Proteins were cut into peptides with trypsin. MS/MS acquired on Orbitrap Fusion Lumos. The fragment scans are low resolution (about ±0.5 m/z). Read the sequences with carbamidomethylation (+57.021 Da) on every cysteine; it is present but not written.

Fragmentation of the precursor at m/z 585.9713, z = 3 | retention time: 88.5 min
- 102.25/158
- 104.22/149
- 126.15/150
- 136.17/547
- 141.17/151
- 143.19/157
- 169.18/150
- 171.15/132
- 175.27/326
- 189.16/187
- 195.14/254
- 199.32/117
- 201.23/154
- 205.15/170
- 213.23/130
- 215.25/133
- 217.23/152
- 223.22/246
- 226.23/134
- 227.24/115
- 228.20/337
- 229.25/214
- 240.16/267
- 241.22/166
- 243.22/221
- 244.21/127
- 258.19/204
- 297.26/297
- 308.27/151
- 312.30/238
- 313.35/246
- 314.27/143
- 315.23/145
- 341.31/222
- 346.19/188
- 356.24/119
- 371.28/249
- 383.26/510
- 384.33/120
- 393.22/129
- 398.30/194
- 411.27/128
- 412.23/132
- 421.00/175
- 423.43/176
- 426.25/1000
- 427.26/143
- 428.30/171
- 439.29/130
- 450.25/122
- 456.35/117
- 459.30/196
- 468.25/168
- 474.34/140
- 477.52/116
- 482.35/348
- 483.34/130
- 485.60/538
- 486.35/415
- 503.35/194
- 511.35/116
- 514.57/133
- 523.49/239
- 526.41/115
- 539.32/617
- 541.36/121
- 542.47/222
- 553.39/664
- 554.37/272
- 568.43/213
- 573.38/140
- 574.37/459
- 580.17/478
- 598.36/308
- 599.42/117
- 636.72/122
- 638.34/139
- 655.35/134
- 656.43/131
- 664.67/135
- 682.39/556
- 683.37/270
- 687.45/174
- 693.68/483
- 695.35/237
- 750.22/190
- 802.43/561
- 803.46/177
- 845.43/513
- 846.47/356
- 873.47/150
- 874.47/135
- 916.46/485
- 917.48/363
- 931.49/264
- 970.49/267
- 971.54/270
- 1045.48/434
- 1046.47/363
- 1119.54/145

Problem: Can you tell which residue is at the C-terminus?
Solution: That is arginine (R).

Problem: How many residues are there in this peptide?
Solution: 16 residues.

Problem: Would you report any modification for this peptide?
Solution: Yes. Present: acetylation on the N-terminus.

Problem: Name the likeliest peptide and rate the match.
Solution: [Acetyl]-QSLGGLIEAYEAVAHR
Assignment confidence: 0.90

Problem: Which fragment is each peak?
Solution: 553.39 y5, 682.39 y6, 136.17 Imm-Y, 845.43 y7, 383.26 y3, 916.46 y8, 693.68 y13(2+), 1045.48 y9, 917.48 y8+i, 1046.47 y9+i, 846.47 y7+i, 482.35 y4, 175.27 y1, 598.36 b6, 554.37 y5+i, 683.37 y6+i, 240.16 b2-H2O, 371.28 b3, 523.49 y9(2+), 312.30 y2, 258.19 b2, 750.22 y14(2+), 423.43 y7(2+), 421.00 b8(2+), 687.45 b13(2+), 428.30 b4, 468.25 b5-NH3, 171.15 b1, 483.34 y4+i, 411.27 b4-NH3, 384.33 y3+i, 599.42 b6+i, 456.35 b9(2+)

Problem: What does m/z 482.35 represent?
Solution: m/z 482.35 is assigned as y4, that is, the last 4 residues (VAHR), charge 1+.

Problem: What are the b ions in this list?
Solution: b1, b2, b3, b4, b6, b8, b9 and b13.

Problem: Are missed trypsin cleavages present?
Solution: Zero missed sites.

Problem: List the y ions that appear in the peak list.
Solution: y1, y2, y3, y4, y5, y6, y7, y8, y9, y13 and y14.